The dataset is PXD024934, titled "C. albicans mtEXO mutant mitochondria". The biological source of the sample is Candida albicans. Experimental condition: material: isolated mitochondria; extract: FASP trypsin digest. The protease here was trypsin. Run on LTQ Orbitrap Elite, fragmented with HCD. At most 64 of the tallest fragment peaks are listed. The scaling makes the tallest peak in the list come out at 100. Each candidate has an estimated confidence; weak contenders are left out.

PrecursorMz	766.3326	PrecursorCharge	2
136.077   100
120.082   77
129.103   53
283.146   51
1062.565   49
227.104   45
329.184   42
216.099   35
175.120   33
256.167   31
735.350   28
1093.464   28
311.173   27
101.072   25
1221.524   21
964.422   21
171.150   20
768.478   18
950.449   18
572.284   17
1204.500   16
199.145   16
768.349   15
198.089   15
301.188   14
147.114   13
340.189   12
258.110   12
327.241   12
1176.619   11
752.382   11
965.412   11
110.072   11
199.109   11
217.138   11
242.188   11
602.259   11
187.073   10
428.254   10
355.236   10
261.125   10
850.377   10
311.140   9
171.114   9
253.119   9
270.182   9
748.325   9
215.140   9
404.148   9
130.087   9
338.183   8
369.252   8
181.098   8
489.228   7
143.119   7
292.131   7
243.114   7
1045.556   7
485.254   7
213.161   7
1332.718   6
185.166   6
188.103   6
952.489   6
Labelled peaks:
136.077,imm. Y
120.082,imm. F
283.146,a2+
175.120,y1+
735.350,y5+
1093.464,y8+
101.072,imm. Q
1221.524,y9+
964.422,y7+
572.284,y4+
1204.500,y9-NH3+
602.259,y9-H2O++
850.377,y6+
311.140,b2+
338.183,y2+
485.254,y3+
Match: FYQENDYSFYR, near certain
Modified residues: none | Formula: C72H90N16O22 | Theoretical neutral mass: 1530.6416 Da | Precursor mass error: +5.9 ppm | Matched intensity: 40% | Bond coverage: 9 of 10 | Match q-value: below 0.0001 | Protein match: PhoD-like phosphatase domain-containing protein (CAALFM_C504950CA, A0A1D8PP33) | Organism: Candida albicans | Measured neutral mass: 1530.651 Da | Residues the ladder does not order: F1-Y2
Probably mixed in: VVGVILGDNSTDTIK (2+, m/z 765.93): y1+ 147.114, b2+ 199.145, b3+ 256.167, b4+ 355.236, y9+ 950.449, y11+ 1176.619